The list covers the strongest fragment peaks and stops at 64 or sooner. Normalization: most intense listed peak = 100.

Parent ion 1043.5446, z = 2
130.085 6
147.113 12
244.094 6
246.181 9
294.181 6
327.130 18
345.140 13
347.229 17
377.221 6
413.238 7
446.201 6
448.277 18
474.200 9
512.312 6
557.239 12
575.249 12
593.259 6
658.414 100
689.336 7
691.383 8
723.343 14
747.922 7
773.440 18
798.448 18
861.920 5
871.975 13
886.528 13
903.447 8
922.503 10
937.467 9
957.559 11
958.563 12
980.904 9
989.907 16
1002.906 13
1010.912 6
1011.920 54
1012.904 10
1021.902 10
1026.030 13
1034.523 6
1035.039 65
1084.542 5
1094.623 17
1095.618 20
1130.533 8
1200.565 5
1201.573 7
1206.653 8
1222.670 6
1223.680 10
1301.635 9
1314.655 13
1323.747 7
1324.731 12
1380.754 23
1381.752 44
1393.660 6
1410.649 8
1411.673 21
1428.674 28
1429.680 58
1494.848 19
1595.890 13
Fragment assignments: 130.085 (y1-NH3+); 147.113 (y1+); 244.094 (b2+); 246.181 (y2+); 327.130 (b3-H2O+); 345.140 (b3+); 347.229 (y3+); 413.238 (int. PLTT); 448.277 (y4+); 474.200 (b4-H2O+); 512.312 (int. PLTTV); 575.249 (b5-H2O+); 593.259 (b5+); 658.414 (y6+); 773.440 (y7+); 861.920 (b16-NH3++); 886.528 (y8+); 957.559 (y9+); 958.563 (y9+ isotope); 1035.039 (precursor-NH3++); 1094.623 (y10+); 1095.618 (y10+ isotope); 1200.565 (b11+); 1201.573 (b11+ isotope); 1222.670 (y11+); 1380.754 (y13+); 1428.674 (b13+)
Peptide: ENTFTLGTQHALDPLTTVK
Confidence in the match: 0.99
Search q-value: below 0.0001
Species: Pisum sativum

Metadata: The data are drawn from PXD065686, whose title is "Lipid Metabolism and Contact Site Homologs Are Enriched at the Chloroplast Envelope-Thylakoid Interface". The biological material was derived from Lathyrus oleraceus. Sample conditions: material: chloroplast membrane fraction; extract: sucrose gradient membrane fraction, in-gel tryptic digest. The protease here was trypsin. Spectra from Orbitrap Eclipse.